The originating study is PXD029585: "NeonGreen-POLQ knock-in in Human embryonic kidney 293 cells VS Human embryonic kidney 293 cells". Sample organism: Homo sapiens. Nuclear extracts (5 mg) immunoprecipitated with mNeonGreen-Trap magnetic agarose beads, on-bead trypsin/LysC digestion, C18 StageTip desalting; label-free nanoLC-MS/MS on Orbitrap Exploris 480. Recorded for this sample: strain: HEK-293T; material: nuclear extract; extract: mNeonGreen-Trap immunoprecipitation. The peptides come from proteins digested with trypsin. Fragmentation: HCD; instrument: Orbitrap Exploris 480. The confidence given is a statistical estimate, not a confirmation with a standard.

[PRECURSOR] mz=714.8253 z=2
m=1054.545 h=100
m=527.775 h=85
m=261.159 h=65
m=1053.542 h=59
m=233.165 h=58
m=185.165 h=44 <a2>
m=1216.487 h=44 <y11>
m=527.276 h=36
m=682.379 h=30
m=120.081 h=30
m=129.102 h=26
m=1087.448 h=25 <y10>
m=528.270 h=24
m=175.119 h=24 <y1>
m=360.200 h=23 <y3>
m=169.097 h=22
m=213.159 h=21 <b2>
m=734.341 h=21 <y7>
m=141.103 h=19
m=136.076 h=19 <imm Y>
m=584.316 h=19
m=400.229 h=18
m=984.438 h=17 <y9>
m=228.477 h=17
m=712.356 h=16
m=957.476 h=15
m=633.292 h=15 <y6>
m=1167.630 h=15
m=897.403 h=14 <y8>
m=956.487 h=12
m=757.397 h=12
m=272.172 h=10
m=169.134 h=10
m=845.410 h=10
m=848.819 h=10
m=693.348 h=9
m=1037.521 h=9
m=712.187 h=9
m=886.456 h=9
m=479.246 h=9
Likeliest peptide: VIECSYTSADGQR
Confidence: 99%
Chemical formula: C58H93N17O23S; Matched intensity: 26%; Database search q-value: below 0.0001; From protein: 7-dehydrocholesterol reductase (DHCR7, Q9UBM7); Order not shown by the fragments: V1-I2, S8-D10, G11-Q12